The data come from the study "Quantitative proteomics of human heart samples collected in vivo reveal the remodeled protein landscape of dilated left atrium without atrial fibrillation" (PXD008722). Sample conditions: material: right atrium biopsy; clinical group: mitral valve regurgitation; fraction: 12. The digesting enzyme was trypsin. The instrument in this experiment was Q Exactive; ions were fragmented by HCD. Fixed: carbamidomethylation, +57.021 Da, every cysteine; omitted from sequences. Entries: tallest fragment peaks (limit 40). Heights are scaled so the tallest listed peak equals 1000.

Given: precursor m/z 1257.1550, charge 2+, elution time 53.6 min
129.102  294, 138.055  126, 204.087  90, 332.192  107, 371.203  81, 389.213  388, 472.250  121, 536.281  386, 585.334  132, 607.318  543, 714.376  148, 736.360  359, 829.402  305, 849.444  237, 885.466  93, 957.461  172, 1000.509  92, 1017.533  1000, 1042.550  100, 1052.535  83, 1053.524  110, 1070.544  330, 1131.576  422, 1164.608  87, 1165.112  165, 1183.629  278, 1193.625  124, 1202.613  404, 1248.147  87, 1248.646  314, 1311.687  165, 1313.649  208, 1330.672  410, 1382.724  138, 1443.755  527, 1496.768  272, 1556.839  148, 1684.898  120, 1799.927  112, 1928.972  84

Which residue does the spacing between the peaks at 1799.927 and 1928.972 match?
Peak-to-peak difference 129.045; matches glutamate (E), residue mass 129.043.

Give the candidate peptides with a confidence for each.
ANKGTLEDQIIQANPALEAFGNAK (prob. 0.99)

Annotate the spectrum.
y1-H2O = 129.102; y3 = 332.192; b4 = 371.203; y4 = 389.213; b5 = 472.250; y5 = 536.281; b6 = 585.334; y6 = 607.318; b7 = 714.376; y7 = 736.360; b8 = 829.402; y8 = 849.444; b9 = 957.461; y10-NH3 = 1000.509; y10 = 1017.533; a10 = 1042.550; b10-H2O = 1052.535; b10-NH3 = 1053.524; b10 = 1070.544; y11 = 1131.576; y22^2 = 1164.608; y22^2+i = 1165.112; b11 = 1183.629; y12 = 1202.613; precursor-H2O^2 = 1248.147; precursor-NH3^2 = 1248.646; b12 = 1311.687; y13-NH3 = 1313.649; y13 = 1330.672; b13 = 1382.724; y14 = 1443.755; b14 = 1496.768; y15 = 1556.839; y16 = 1684.898; y17 = 1799.927; y18 = 1928.972